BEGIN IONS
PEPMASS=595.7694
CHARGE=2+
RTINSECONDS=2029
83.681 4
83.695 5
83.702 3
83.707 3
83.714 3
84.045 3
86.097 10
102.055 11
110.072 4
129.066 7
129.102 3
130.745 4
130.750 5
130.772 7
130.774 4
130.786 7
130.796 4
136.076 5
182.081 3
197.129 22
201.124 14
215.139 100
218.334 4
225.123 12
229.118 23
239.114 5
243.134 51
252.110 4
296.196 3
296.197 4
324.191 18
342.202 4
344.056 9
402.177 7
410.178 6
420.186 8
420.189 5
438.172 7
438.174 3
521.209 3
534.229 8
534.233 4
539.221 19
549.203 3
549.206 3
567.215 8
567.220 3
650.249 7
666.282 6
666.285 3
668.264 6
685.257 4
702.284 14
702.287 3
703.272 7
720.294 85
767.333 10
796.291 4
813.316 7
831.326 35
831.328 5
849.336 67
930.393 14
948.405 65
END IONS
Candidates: {"EIVEGENHTY": "99%"}
Calculated mass: 1189.5251 Da
Error: -0.7 ppm
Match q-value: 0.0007
Organism: Homo sapiens
Neutral mass: 1189.524 Da
Order not shown by the fragments: E1-I2, G5-E6, H8-T9
Ion assignments: 182.081 [y1]; 420.189 [y3]; 534.229 [y4]; 720.294 [y6]; 849.336 [y7]; 948.405 [y8]; 243.134 [b2]; 342.202 [b3]; 402.177 [y3-H2O]; 702.284 [y6-H2O]; 703.272 [y6-NH3]; 831.326 [y7-H2O]; 930.393 [y8-H2O]; 225.123 [b2-H2O]; 324.191 [b3-H2O]; 102.055 [a1]; 215.139 [a2]; 201.124 [internal VE-CO]; 229.118 [internal VE]; 239.114 [internal HT]; 252.110 [internal NH]; 438.172 [internal GENH]; 84.045 [imm(E-H2O)]; 86.097 [imm(L/I)]; 110.072 [imm(H)]; 136.076 [imm(Y)]

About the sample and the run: The sample was taken from Homo sapiens. The sample: material: lung tumor tissue; clinical group: non-small cell lung carcinoma; extract: MHC class I immunoprecipitation (W6/32), eluted peptides. Digestion protocol: none (no protease). The data come from orbitrap.